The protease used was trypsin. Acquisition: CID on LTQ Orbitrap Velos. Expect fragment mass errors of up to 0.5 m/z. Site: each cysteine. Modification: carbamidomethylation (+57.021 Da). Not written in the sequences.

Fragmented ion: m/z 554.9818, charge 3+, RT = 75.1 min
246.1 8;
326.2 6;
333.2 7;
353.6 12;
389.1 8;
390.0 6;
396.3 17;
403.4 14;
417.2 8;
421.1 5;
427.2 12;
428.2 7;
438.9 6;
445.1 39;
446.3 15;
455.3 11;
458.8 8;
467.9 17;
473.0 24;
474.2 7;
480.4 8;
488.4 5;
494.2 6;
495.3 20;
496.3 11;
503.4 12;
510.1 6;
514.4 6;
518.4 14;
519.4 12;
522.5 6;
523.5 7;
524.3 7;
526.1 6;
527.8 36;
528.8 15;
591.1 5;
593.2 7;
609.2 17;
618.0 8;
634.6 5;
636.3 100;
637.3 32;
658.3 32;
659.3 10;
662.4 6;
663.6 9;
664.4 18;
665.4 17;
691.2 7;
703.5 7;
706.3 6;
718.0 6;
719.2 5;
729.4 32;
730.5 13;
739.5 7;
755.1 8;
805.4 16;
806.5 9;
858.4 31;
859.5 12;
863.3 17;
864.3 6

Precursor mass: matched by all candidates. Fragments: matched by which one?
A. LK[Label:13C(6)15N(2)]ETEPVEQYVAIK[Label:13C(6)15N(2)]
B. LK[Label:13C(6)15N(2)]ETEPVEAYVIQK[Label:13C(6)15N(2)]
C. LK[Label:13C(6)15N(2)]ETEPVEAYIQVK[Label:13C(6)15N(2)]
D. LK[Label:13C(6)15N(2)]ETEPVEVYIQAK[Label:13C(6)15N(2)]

(B)
Count the b and y ions that match: 12 for A, 17 for B, 14 for C and 12 for D.

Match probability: 99%
Fragment annotation: 353.6 is b(6)++; 396.3 is y(3); 403.4 is b(7)++; 458.8 is b(8)-H2O++; 467.9 is b(8)++; 495.3 is y(4); 503.4 is b(9)++; 527.8 is y(9)++; 609.2 is b(5); 658.3 is y(5); 659.3 is y(5) isotope; 706.3 is b(6); 729.4 is y(6); 730.5 is y(6) isotope; 805.4 is b(7); 806.5 is b(7) isotope; 858.4 is y(7); 859.5 is y(7) isotope